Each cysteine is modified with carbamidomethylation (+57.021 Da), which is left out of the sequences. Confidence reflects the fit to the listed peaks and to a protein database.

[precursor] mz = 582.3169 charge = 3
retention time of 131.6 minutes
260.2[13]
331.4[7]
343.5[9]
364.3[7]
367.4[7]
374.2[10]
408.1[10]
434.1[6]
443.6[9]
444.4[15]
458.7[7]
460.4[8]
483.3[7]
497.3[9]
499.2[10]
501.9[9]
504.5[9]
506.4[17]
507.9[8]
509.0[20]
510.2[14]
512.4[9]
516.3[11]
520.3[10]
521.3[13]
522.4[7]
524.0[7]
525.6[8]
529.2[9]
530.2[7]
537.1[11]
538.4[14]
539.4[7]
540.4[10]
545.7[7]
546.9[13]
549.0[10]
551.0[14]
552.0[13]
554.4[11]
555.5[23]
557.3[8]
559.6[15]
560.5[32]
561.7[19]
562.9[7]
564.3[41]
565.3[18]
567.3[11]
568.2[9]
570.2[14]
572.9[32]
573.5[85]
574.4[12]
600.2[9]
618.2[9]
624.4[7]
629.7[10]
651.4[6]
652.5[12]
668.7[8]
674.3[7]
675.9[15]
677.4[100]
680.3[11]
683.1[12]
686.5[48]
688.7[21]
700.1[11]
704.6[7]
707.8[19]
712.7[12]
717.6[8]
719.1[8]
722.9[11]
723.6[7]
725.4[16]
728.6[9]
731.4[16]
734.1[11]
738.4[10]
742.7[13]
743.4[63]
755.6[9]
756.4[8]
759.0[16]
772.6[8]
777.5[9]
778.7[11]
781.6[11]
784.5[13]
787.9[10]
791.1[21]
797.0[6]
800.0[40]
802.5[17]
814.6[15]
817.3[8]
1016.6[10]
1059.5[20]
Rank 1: EVYPELAEQLELAIK
Reliability: confident, 99%
Chemical formula: C80H129N17O26 | Precursor mass error: -0.3 ppm | Measured neutral mass: 1743.929 Da | Stretches of unproven order: E1-V2, P4-E5
Interpreted peaks:
331.4  y3
444.4  y4
573.5  y5
686.5  y6
814.6  y7
408.1  y7^2
507.9  y9^2
564.3  y10^2
677.4  y12^2
759.0  y13^2
731.4  b6
802.5  b7
1059.5  b9
651.4  b11^2
743.4  b13^2
800.0  b14^2
374.2  b3-18
364.3  a3
574.4  y5 isotope

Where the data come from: Sample: Bacillus subtilis subsp. subtilis str. 168. The sample: strain: 168 trp+; material: cells; extract: Lys-C digest; method: LTQ Orbitrap Elite, CID. Method used for fragmentation: CID. Fragments were measured at unit resolution, so match them within 0.5 m/z.